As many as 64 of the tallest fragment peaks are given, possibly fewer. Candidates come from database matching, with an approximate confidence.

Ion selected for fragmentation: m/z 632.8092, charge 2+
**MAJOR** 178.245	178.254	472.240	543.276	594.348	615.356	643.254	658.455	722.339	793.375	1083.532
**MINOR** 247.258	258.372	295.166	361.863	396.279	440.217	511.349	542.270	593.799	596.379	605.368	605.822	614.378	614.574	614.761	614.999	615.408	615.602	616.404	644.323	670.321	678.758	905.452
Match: VSDAVATYYLY (confidence 99%)
Calculated monoisotopic mass: 1263.6023 Da
Precursor mass error: +1.2 ppm
Cleavages seen: 5 of 10
Protein match: DNA polymerase epsilon catalytic subunit A (POLE, Q07864)
Location: 460-470
Organism: Homo sapiens
Residues whose order the peaks leave open: V1-V5
Interpreted peaks:
1083.53  b10
793.38  y6
722.34  y5
543.28  b6
472.24  b5
644.32  b7
440.22  y3-H2O
295.17  y2

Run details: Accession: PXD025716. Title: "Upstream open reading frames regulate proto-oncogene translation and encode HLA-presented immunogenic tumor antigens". The biological material was derived from Homo sapiens. The workflow contained no protease digestion step. The data were collected using CID fragmentation.